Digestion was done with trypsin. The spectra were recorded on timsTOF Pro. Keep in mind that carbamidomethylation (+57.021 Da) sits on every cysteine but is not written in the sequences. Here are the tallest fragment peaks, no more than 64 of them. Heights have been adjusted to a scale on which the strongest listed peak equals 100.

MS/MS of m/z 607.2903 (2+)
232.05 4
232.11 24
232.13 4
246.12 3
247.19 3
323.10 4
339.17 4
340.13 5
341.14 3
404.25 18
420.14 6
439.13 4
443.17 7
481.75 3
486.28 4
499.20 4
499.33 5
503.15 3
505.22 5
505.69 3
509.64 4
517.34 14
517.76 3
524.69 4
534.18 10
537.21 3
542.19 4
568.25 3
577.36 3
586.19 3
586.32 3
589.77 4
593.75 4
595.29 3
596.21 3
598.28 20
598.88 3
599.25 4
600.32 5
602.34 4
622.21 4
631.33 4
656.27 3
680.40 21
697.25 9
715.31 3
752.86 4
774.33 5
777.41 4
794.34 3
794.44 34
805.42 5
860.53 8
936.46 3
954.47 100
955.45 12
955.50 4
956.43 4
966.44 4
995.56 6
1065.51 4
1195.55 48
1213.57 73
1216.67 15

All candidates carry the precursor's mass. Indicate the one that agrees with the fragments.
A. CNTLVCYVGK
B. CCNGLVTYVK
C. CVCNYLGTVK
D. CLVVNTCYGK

Option C, CVCNYLGTVK. Tally of matched b and y ions: 0 for A, 0 for B, 8 for C and 0 for D.

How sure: 0.99
Peak annotations:
232.11 → a2
404.25 → y4
420.14 → b3
499.33 → y5-H2O
517.34 → y5
534.18 → b4
537.21 → int. VCNY
598.28 → p-H2O 2+
680.40 → y6
697.25 → b5
777.41 → y7-NH3
794.44 → y7
936.46 → y8-H2O
954.47 → y8
1213.57 → p